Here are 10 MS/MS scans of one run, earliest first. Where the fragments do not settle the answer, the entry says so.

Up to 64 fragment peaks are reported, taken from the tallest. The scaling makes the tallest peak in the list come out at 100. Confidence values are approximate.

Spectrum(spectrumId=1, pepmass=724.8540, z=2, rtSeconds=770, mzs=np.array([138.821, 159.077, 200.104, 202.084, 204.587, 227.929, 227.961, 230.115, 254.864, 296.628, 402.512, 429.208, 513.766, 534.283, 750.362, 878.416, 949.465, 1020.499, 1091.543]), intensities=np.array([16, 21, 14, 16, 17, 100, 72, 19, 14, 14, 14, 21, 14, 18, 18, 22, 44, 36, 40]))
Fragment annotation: {"y6": 534.283, "y8 +TN(deam)": 750.362, "y9 +Q": 878.416, "y10 +A": 949.465, "y11 +A": 1020.499, "y12 +A": 1091.543, "b2 +SA": 159.077, "b3 +A": 230.115, "b5 +QA": 429.208, "internal AQ": 200.104}
Peptide: SAAQAAAQTN(deam)STAAGK (prob. 0.95)
Elemental formula: C57H97N19O25 | Theoretical neutral mass: 1447.6903 Da | Bonds covered: 8 of 15

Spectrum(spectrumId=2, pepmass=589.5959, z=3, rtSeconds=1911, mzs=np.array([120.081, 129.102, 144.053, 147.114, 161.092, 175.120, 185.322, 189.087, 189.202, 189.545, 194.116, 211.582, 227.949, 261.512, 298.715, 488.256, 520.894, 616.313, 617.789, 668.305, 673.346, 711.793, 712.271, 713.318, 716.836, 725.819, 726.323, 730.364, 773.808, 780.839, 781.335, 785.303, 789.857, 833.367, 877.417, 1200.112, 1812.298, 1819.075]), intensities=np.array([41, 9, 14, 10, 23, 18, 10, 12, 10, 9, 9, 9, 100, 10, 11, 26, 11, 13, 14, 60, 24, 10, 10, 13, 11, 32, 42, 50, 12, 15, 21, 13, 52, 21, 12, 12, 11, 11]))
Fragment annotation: none
Peptide: no peptide assigned

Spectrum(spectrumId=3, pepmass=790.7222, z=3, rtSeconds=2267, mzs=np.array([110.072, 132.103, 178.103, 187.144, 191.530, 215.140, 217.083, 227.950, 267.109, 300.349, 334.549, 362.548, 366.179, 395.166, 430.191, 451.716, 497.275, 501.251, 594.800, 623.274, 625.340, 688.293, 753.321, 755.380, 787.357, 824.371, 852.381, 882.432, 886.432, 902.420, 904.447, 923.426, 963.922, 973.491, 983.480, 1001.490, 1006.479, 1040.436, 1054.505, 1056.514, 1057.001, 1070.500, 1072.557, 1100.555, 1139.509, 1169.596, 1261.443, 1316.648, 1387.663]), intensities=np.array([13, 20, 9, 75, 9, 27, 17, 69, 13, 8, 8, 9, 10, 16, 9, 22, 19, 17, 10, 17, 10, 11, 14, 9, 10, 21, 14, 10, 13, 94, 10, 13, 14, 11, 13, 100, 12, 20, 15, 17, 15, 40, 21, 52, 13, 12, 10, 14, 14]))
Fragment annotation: {"y1 +L": 132.103, "y4 +HEV": 497.275, "y5 +Q": 625.340, "y7 +QQ(deam)": 882.432, "y8 +T": 983.480, "y9 +A": 1054.505, "b2 +TI": 215.140, "b8": 902.420, "b8++": 451.716, "b9 +V": 1001.490, "b9++": 501.251, "b10 +V": 1100.555, "b12 +SE": 1316.648, "b13 +A": 1387.663, "b19++": 1070.500, "b7-H2O": 755.380, "b11-H2O": 1169.596, "a2": 187.144, "internal SE": 217.083, "internal HE": 267.109, "internal HEV": 366.179, "internal Q(deam)QH": 395.166, "internal EATQ": 430.191, "imm H": 110.072}
Peptide: TIETRDGEVVSEATQQ(deam)QHEVL (prob. 0.45) / TIETRDGEVVSEATQ(deam)QQHEVL (prob. 0.45) / TIETRDGEVVSEATQQQ(deam)HEVL (prob. 0.10)

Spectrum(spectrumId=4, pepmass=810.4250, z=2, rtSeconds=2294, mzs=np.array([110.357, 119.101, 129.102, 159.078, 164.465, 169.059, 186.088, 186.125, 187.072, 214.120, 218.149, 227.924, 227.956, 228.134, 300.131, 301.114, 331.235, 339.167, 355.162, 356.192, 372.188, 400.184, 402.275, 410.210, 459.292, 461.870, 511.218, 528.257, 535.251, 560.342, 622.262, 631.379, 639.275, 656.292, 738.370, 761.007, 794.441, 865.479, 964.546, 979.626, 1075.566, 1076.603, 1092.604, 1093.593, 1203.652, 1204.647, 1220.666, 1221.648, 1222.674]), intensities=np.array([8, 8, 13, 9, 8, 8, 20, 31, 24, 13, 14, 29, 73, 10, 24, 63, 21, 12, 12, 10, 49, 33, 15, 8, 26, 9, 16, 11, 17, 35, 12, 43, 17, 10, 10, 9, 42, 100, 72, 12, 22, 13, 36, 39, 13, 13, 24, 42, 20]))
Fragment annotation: {"y2 +AK": 218.149, "y3 +L": 331.235, "y4 +A": 402.275, "y5 +G": 459.292, "y6 +T": 560.342, "y7 +A": 631.379, "y8 +Y": 794.441, "y9 +A": 865.479, "y10 +V": 964.546, "y11 +Q": 1092.604, "y12 +Q": 1220.666, "b2 +GQ": 186.088, "b3 +N(deam)": 301.114, "b4 +V": 400.184, "b6 +QQ": 656.292, "y1-H2O": 129.102, "y12-NH3": 1203.652, "b2-NH3": 169.059, "b5-NH3": 511.218, "b6-NH3": 639.275, "a4": 372.188, "internal TG": 159.078, "internal VQ": 228.134, "internal VQQ": 356.192, "y12-NH3 M+1": 1204.647}
Peptide: GQN(deam)VQQVAYATGALAK (prob. 0.70) / GQ(deam)NVQQVAYATGALAK (prob. 0.30)

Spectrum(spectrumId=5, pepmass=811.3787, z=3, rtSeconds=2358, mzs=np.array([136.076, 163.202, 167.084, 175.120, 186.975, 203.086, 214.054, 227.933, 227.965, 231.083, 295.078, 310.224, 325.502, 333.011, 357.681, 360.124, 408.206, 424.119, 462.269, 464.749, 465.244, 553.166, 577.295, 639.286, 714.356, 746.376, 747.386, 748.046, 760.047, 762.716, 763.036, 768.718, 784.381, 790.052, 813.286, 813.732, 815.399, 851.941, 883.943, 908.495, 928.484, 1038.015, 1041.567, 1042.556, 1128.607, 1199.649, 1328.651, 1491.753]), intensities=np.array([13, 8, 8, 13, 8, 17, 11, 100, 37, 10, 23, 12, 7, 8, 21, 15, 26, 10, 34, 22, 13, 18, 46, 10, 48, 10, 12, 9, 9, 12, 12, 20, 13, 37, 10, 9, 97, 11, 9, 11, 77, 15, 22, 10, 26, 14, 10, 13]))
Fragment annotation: {"y1 +R": 175.120, "y4 +SSI": 462.269, "y5 +D": 577.295, "y6 +H": 714.356, "y6++": 357.681, "y7 +T": 815.399, "y7++": 408.206, "y8 +L": 928.484, "y8++": 464.749, "y9 +I": 1041.567, "y10 +S": 1128.607, "y11 +A": 1199.649, "y13 +YE": 1491.753, "y13++": 746.376, "y15++ +M(ox)K": 883.943, "b2 +M(diox)M": 295.078, "b3 +E": 424.119, "b4 +E": 553.166, "b6 +IM(ox)": 813.286, "y15-CH4SO++": 851.941, "precursor-CH4SO+++": 790.052, "imm Y": 136.076}
Peptide: M(diox)MEEIM(ox)KYEASILTHDSSIR (prob. 0.50) / MM(diox)EEIM(ox)KYEASILTHDSSIR (prob. 0.35)

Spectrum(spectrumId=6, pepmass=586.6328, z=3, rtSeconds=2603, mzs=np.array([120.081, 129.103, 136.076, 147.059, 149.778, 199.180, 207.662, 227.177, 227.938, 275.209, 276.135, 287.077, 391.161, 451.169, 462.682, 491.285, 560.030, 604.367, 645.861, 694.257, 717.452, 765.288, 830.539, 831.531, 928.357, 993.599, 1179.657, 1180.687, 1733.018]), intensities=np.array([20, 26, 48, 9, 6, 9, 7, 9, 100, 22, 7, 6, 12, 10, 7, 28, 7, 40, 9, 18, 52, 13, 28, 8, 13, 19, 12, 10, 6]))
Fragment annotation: {"y2 +KK": 275.209, "y4 +SE": 491.285, "y5 +L": 604.367, "y6 +L": 717.452, "y7 +I": 830.539, "y8 +Y": 993.599, "y10 +DA": 1179.657, "b3 +C(cam)E(me)F": 451.169, "b5 +QD": 694.257, "b6 +A": 765.288, "b7 +Y": 928.357, "y1-H2O": 129.103, "y11-NH3++": 645.861, "internal IL-CO": 199.180, "internal IL": 227.177, "internal FQ": 276.135, "internal FQD": 391.161, "imm F": 120.081, "imm Y": 136.076}
Peptide: C(cam)E(me)FQDAYILLSEKK (prob. 0.90)
Elemental formula: C79H124N18O25S | Theoretical neutral mass: 1756.8706 Da | Bonds covered: 9 of 13

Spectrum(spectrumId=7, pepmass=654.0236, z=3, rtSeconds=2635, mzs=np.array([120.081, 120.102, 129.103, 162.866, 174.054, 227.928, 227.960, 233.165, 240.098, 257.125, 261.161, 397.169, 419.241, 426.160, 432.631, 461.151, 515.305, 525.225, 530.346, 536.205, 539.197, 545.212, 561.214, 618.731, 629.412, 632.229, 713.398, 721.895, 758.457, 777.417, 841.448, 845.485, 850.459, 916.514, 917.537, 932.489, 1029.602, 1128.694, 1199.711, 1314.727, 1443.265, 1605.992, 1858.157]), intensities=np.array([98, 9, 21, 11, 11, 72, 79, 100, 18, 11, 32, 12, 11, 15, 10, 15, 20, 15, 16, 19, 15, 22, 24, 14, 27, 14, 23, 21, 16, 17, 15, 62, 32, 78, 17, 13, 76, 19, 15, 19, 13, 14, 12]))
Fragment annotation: {"y4": 530.346, "y5 +V": 629.412, "y6 +E": 758.457, "y7 +S": 845.485, "y8 +A": 916.514, "y9 +L": 1029.602, "y9++": 515.305, "y10 +V": 1128.694, "y11 +A": 1199.711, "y12 +N(deam)": 1314.727, "y13++ +Q": 721.895, "y15++ +EQ": 850.459, "b2 +FL": 261.161, "y1-H2O": 129.103, "y13-NH3++": 713.398, "y14-NH3++": 777.417, "y15-H2O++": 841.448, "a2": 233.165, "internal QQ": 257.125, "imm F": 120.081}
Peptide: FLEQQN(deam)AVLASEVNRLK (prob. 0.85) / FLEQQ(deam)NAVLASEVNRLK (prob. 0.10)
Elemental formula: C86H142N24O28 | Theoretical neutral mass: 1959.0425 Da | Bonds covered: 11 of 16

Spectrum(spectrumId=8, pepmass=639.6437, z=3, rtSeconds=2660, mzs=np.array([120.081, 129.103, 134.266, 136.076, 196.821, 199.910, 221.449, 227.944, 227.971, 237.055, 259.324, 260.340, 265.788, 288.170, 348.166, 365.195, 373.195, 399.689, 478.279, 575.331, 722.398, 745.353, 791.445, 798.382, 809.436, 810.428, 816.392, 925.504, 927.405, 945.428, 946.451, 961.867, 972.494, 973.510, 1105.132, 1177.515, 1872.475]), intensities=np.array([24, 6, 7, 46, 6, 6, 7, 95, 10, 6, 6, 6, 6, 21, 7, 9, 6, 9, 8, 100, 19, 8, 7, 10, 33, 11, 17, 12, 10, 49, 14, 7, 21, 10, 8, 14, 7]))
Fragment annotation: {"y2 +W(kyn)R": 365.195, "y3 +I": 478.279, "y4 +P": 575.331, "y4++": 288.170, "y5 +F": 722.398, "y6 +S": 809.436, "y7 +Y": 972.494, "b7": 745.353, "b8 +A": 816.392, "b9 +E": 945.428, "y2-NH3": 348.166, "b8-H2O": 798.382, "b8-H2O++": 399.689, "b9-H2O": 927.405, "b11-H2O": 1177.515, "imm F": 120.081, "imm Y": 136.076}
Peptide: ETDRGVSAEYSFPIW(kyn)R (prob. 0.90)
Elemental formula: C85H125N23O28 | Theoretical neutral mass: 1915.9064 Da | Bonds covered: 8 of 15

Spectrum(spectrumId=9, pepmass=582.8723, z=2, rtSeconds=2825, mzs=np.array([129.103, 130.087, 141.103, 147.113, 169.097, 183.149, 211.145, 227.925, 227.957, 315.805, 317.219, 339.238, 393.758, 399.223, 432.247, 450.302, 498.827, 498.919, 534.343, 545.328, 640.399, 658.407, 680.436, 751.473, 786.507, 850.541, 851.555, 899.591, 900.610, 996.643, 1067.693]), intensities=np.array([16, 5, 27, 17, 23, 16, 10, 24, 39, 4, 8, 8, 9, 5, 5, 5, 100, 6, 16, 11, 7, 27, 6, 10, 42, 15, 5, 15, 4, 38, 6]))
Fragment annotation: {"y1 +K": 147.113, "y3 +AV": 317.219, "y4 +D": 432.247, "y5 +I": 545.328, "y6 +I": 658.407, "y7 +K": 786.507, "y7++": 393.758, "y8 +L": 899.591, "y8++": 450.302, "y9 +P": 996.643, "y9++": 498.827, "y10 +A": 1067.693, "y10++": 534.343, "b2 +PA": 169.097, "y1-H2O": 129.103, "y1-NH3": 130.087, "y6-H2O": 640.399, "a2": 141.103, "internal PL-CO": 183.149, "internal PL": 211.145, "internal PLK": 339.238, "internal IDAV": 399.223, "internal PLKIID": 680.436}
Peptide: PAPLKIIDAVK (prob. 0.99)
Elemental formula: C55H97N13O14 | Theoretical neutral mass: 1163.7278 Da | Bonds covered: 9 of 10 | Specificity: one end was not made by the enzyme

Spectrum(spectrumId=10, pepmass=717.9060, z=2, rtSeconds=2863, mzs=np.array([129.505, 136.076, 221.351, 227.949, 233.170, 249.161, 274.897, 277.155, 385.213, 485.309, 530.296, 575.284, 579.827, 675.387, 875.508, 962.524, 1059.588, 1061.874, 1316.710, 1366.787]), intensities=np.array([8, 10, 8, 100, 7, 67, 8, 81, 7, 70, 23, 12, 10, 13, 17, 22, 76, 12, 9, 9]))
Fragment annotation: {"y4": 485.309, "y5 +W(kyn)": 675.387, "y7 +SL": 875.508, "y8 +S": 962.524, "y9 +P": 1059.588, "y9++": 530.296, "y10++ +V": 579.827, "b2 +LY": 277.155, "a2": 249.161, "internal PSSLW(kyn)": 575.284, "imm Y": 136.076}
Peptide: LYVPSSLW(kyn)PQIK (prob. 0.90)
Elemental formula: C69H107N15O18 | Theoretical neutral mass: 1433.7919 Da | Bonds covered: 6 of 11

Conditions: Species listed for the study: Mus musculus and Heterocephalus glaber. Tissue homogenized in RIPA, SDS-PAGE, gel bands (22-65 kDa) excised, reduced, alkylated, trypsin digested, StageTip cleanup; nanoLC C18 on Orbitrap Exploris 480 with FAIMS (-40/-60 V), DDA top 12. Digestion enzyme: trypsin. Fragmentation: HCD; instrument: Orbitrap Exploris 480.